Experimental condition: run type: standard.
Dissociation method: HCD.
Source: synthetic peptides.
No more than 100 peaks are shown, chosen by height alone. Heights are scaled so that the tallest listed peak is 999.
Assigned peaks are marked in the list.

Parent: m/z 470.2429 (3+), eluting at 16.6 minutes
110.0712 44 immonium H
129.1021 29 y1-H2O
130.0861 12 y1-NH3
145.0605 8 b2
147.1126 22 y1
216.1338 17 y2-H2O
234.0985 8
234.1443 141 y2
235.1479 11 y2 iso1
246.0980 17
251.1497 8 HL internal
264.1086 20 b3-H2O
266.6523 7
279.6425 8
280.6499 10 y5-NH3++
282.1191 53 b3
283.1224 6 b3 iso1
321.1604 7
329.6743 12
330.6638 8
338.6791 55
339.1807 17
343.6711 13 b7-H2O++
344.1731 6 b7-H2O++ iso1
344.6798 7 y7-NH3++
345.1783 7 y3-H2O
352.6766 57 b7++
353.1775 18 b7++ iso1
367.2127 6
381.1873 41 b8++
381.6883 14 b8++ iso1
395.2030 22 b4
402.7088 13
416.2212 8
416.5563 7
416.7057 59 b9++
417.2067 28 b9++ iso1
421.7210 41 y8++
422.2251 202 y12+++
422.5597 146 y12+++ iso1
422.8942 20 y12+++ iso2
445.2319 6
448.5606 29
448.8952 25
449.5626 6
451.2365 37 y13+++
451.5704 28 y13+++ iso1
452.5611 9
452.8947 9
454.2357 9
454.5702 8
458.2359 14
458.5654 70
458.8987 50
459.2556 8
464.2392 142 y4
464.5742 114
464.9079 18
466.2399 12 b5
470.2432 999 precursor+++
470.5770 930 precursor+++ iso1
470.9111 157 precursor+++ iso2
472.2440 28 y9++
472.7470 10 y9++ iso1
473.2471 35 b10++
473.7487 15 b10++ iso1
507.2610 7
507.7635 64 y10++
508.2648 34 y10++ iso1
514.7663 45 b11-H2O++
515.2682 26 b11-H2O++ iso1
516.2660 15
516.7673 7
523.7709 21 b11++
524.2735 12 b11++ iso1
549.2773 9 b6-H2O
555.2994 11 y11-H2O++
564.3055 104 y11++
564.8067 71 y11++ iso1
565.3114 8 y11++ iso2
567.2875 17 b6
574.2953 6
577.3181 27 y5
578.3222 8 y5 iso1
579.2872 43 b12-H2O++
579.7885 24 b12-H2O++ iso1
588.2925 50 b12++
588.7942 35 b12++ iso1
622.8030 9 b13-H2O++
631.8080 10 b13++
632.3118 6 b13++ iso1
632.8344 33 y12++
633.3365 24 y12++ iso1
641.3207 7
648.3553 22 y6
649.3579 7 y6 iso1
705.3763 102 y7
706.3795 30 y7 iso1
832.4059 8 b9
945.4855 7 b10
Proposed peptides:
1. GSHLATHGALTESK (confidence 99%)
Chemical formula: C59H97N19O21 | Monoisotopic mass: 1407.7106 Da | Precursor mass error: -2.7 ppm | Matched intensity: 88% | Bond coverage: 13 of 13 | Precursor neutral mass: 1407.707 Da | Residues whose order the peaks leave open: none